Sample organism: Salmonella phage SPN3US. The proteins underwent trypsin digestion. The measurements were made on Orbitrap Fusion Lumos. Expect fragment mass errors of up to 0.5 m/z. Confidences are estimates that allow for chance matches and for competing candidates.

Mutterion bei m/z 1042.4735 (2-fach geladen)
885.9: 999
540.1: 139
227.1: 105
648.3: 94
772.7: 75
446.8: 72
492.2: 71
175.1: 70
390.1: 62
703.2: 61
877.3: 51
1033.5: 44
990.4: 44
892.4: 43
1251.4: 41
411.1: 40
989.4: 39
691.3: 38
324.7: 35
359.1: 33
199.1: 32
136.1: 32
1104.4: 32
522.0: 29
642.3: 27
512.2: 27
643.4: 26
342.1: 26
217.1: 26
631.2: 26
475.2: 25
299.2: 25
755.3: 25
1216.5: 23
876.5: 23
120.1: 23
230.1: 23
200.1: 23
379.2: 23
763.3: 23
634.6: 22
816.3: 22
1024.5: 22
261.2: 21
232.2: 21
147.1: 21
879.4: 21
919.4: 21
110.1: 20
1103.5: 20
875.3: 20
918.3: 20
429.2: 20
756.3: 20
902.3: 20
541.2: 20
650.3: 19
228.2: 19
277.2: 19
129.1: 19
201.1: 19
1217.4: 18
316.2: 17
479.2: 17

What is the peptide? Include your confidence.
#1 [-17.0265]-QSDPEYIFNDEDRLFGR	99%

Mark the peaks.
y1 175.1
y2 232.2
y3 379.2
y4 492.2
y5 648.3
y6 763.3
y7 892.4
y11^2 691.3
y14^2 885.9
b2 199.1
b4 411.1
b5 540.1
b6 703.2
b7 816.3
y4-NH3 475.2
y5-NH3 631.2
y8-H2O 989.4
y8-NH3 990.4
y9-H2O 1103.5
y9-NH3 1104.4
a5 512.2
prec-H2O^2 1033.5
immonium F 120.1
immonium Y 136.1
b5+i 541.2

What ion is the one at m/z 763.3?
Ion: y6. m/z: 763.3. Corresponds to the last 6 residues (DRLFGR), charge 1+.

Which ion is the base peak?
m/z 885.9 represents y14^2, namely the last 14 residues (PEYIFNDEDRLFGR), charge 2+.

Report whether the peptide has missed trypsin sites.
n = 1; after R13.

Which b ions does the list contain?
b2, b4, b5, b6 and b7.